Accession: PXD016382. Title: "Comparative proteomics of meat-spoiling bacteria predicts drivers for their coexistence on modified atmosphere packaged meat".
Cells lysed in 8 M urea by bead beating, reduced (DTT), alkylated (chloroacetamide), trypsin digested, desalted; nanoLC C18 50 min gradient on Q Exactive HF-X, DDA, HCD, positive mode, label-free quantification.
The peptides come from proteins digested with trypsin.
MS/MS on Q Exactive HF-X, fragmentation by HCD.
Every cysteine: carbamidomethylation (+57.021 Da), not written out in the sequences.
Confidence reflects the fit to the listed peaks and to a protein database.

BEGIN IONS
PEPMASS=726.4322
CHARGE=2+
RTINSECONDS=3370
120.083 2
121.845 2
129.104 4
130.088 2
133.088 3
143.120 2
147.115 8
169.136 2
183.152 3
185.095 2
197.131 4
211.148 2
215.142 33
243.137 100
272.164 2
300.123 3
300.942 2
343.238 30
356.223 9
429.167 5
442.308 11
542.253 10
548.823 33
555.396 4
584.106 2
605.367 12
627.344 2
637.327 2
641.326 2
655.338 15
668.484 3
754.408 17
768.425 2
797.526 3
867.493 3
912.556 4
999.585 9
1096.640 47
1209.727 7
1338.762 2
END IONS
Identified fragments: 129.104 = y1-H2O+, 130.088 = y1-NH3+, 147.115 = y1+, 169.136 = internal VP-CO, 183.152 = internal LP-CO, 185.095 = internal PS, 197.131 = internal VP, 211.148 = internal LP, 215.142 = a2+, 243.137 = b2+, 300.123 = internal PSD, 343.238 = y3+, 356.223 = b3+, 429.167 = internal PSDE, 442.308 = y4+, 542.253 = internal PSDEL, 548.823 = y10++, 555.396 = y5+, 605.367 = y11++, 627.344 = a6+, 637.327 = b6-H2O+, 655.338 = b6+, 668.484 = y6+, 797.526 = y7+, 912.556 = y8+, 999.585 = y9+, 1096.640 = y10+, 1209.727 = y11+, 1338.762 = y12+
ID: IELPSDELIVPVK (confident, 99%)
Mods: none | Molecular formula: C67H114N14O21 | Calculated monoisotopic mass: 1450.8283 Da | Error: +14.8 ppm | Cleavages seen: 11 of 12 | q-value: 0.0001 | Precursor neutral mass: 1450.850 Da | Residues the ladder does not order: P11-V12